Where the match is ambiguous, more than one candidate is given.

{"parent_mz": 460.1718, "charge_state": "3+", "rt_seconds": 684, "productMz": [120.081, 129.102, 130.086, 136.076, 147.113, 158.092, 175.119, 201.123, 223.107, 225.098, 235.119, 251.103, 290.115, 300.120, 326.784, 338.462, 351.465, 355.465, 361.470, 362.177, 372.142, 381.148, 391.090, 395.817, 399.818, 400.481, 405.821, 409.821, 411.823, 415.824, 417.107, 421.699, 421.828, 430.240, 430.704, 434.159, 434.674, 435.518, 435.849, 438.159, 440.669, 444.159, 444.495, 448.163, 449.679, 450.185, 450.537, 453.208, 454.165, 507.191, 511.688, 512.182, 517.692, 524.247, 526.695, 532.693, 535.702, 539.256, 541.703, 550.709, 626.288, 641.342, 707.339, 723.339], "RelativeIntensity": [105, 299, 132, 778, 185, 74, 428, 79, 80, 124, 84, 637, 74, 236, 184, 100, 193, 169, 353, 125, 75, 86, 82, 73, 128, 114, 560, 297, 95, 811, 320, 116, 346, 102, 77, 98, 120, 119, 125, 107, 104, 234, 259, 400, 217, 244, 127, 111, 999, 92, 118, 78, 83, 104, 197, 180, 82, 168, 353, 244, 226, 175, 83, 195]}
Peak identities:
175.12 → y_1
539.26 → y_5
626.29 → y_6
723.34 → y_7
362.18 → y_7 2+
430.70 → y_8 2+
507.19 → y_9 2+
338.46 → y_9 3+
550.71 → y_10 2+
421.83 → y_11 3+
158.09 → y_1-NH3
421.70 → y_8-H2O 2+
541.70 → y_10-H2O 2+
251.10 → a_2
454.17 → prec-H2O 3+
136.08 → imm. Y
Sequences that fit:
1) DYSDHPSGGSYR + a calcium ion in place of two protons (+37.947 Da) (site open) 0.90

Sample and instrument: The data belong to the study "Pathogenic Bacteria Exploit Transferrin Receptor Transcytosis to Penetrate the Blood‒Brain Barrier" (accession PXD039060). The sample comes from Homo sapiens. The peptides come from proteins digested with trypsin. MS2 spectra: HCD, acquired on Q Exactive HF.